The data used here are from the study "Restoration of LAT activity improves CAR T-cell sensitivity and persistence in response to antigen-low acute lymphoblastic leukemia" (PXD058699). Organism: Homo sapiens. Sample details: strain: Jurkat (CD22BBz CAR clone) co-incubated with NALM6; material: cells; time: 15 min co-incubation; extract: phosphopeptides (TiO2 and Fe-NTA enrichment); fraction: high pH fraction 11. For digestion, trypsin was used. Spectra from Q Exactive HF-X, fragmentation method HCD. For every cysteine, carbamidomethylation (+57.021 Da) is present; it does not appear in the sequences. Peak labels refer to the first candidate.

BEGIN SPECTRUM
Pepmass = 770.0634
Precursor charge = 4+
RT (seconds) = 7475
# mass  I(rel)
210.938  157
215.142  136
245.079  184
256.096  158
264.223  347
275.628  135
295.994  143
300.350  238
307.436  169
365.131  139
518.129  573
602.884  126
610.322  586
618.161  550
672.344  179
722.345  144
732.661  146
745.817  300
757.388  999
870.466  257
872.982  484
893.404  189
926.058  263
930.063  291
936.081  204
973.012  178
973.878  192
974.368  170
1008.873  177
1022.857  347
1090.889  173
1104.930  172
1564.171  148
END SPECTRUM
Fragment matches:
y2 +LK(+4): 264.223
y5 +GCE: 610.322
y6 +F: 757.388
y7 +L: 870.466
y14²⁺: 872.982
b16²⁺: 1022.857
y16-H3PO4²⁺: 973.012
b16-H3PO4²⁺: 973.878
internal FGC: 365.131
Suggested sequence: MEDS(ph)MDMDMS(ph)PLR(+6)PQNYLFGCELK(+4)
How sure: 90%
Chemical formula: C116[13C]6H189[2H]4N31O47P2S5; Calculated mass: 3076.2196 Da; Error: +1.6 ppm; Matched intensity: 41%; Cleavages seen: 6 of 23; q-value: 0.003; From protein: Nucleophosmin (NPM1, P06748); Taxon: Homo sapiens; Precursor neutral mass: 3076.224 Da; Stretches of unproven order: M1-S10, P11-N16, G20-E22, L23-K24